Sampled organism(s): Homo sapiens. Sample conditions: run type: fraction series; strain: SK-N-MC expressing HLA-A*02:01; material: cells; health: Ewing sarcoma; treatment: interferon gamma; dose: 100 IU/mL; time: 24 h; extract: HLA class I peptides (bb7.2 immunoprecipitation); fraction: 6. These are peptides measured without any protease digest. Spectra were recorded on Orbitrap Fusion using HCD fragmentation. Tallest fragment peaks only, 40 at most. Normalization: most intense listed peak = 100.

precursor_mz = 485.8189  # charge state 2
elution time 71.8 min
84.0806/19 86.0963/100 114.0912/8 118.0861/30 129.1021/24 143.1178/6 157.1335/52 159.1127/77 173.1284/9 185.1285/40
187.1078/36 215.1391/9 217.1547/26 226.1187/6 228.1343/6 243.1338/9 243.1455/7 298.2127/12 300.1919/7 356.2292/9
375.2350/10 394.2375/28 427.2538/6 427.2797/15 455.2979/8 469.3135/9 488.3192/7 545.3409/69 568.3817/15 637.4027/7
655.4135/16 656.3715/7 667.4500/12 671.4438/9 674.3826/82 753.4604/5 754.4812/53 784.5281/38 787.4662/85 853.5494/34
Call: SVLNKLVVV (99%)
Modifications: none; Elemental formula: C45H83N11O12; Monoisotopic mass: 969.6223 Da; Precursor mass error: +1.0 ppm; Share of listed intensity explained: 51%; Backbone bonds with an ion: 5 of 8; Protein: UTP--glucose-1-phosphate uridylyltransferase (UGP2, Q16851); Position in protein: 103-111; Protein's organism: Homo sapiens; Precursor neutral mass: 969.623 Da
Peak labels: 118.0861 is y1; 217.1547 is y2; 671.4438 is y6; 784.5281 is y7; 187.1078 is b2; 300.1919 is b3; 655.4135 is b6; 754.4812 is b7; 853.5494 is b8; 427.2797 is b8++; 298.2127 is y3-H2O; 637.4027 is b6-H2O; 159.1127 is a2; 228.1343 is internal LN; 243.1455 is internal NK; 356.2292 is internal LNK; 455.2979 is internal VLNK; 469.3135 is internal LNKL; 84.0806 is immonium K-NH3; 86.0963 is immonium L/I